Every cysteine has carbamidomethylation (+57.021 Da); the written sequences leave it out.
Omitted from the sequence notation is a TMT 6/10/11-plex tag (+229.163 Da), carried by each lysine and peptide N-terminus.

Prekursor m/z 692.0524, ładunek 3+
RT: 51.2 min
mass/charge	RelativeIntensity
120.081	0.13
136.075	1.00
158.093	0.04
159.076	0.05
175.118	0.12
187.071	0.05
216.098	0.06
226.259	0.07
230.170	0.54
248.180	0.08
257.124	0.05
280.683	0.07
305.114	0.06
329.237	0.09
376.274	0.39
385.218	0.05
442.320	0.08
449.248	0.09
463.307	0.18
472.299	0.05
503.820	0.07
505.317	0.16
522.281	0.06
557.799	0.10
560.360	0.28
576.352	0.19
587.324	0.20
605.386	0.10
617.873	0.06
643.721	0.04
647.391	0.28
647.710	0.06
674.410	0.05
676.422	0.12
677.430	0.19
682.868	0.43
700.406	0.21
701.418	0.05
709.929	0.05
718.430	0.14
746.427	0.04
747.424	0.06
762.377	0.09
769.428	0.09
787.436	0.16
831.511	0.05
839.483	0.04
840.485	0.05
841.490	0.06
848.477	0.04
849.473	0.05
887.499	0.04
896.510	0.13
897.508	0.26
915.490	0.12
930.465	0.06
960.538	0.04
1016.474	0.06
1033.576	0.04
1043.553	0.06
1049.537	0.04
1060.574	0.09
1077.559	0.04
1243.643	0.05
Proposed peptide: IEDLSQEAQLAAAEK (prob. 60%) / IEDLSQQAQLAAAEK as its M+1 isotope (prob. 35%)
The evidence is split between these peptides.
Peak labels, assuming the first: {"cleaved tag": 230.170, "y1": 376.274, "b2": 472.299, "y2": 505.317, "y3": 576.352, "b3": 587.324, "y4": 647.391, "b4": 700.406, "y5": 718.430, "b5-H2O": 769.428, "b5": 787.436, "y6": 831.511, "a6": 887.499, "b6": 915.490, "b9": 1243.643}

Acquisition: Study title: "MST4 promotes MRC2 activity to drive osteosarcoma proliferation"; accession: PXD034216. Taxon: Homo sapiens. Conditions of this sample: strain: SaOS-2; material: osteosarcoma cells; tmt mix: MST4 overexpression and empty vector control, three replicates each. Protein digestion was performed with trypsin. Recorded with HCD fragmentation (instrument: Orbitrap Fusion).